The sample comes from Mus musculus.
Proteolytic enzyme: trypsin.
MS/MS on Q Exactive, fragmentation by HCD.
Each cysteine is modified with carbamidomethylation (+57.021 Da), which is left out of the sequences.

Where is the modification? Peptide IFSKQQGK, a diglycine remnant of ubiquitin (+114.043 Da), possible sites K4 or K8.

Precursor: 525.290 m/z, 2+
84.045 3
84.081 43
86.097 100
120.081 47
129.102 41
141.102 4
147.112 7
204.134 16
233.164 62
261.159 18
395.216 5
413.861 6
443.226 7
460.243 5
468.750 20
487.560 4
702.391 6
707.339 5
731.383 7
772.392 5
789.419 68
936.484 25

The site is K4, and the peptide is written IFSK(gg)QQGK. The signal assigned to y1 at 147.112 and y2 at 204.134 is compatible with K4 and not with K8.

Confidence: 0.99
Peak assignments: {"147.112": "y1", "204.134": "y2", "460.243": "y4", "702.391": "y5", "789.419": "y6", "395.216": "y6²⁺", "936.484": "y7", "468.750": "y7²⁺", "261.159": "b2", "129.102": "y1-H2O", "443.226": "y4-NH3", "772.392": "y6-NH3", "233.164": "a2", "84.045": "imm. Q-NH3", "84.081": "imm. K-NH3", "86.097": "imm. L/I", "120.081": "imm. F"}